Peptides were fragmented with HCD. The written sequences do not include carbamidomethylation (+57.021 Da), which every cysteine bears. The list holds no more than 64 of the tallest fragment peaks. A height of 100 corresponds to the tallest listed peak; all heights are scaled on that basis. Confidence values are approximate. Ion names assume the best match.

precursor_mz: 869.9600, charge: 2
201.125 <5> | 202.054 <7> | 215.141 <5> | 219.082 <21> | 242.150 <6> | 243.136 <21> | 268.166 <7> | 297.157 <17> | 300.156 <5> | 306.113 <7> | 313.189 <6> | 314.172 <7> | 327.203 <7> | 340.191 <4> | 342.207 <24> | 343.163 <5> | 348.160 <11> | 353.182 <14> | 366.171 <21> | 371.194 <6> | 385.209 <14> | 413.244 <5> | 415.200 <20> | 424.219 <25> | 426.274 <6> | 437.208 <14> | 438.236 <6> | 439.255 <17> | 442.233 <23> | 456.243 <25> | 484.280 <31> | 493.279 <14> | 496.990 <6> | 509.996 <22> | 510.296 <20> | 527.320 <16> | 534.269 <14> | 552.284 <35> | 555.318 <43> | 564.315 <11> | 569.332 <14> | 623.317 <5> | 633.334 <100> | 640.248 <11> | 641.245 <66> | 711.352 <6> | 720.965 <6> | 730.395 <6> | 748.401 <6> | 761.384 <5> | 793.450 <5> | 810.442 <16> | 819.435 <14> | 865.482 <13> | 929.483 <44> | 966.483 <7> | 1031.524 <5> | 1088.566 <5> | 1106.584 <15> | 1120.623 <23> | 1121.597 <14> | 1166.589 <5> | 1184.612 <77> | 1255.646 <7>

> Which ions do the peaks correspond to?
633.334: y_6+, 1184.612: y_12+, 929.483: y_9+, 555.318: b_6+, 552.284: internal-PGTPAQ, 484.280: b_5+, 424.219: internal-PGTPA, 342.207: b_3+, 219.082: internal-AM[Oxidation], 366.171: y_3+, 243.136: b_2+, 297.157: internal-PAQ, 527.320: a_6+, 810.442: b_9+, 1106.584: b_12+, 493.279: internal-PAQPV, 353.182: internal-PGTP, 569.332: y_6-CH4SO+, 437.208: y_4+, 865.482: y_9-CH4SO+, 348.160: y_3-H2O+, 564.315: internal-PAQPVA, 268.166: internal-PVA, 1255.646: y_13+, 306.113: internal-AM[Oxidation]S, 371.194: internal-EVAA, 313.189: internal-VAAA, 242.150: internal-VAA, 1088.566: b_12-H2O+, 413.244: b_4+, 761.384: y_7+, 201.125: y_2-H2O+, 1166.589: y_12-H2O+, 300.156: internal-EVA, 215.141: a_2+

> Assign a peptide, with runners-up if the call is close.
LEVAAAPGTPAQPVAM[Oxidation]SL 0.99

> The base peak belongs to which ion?
The ion observed at m/z 633.334 is y_6+. It represents the last 6 residues (PVAMSL), charge 1+.

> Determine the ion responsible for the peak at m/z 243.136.
The signal at m/z 243.136 is annotated b_2+: the first 2 residues (LE), charge 1+.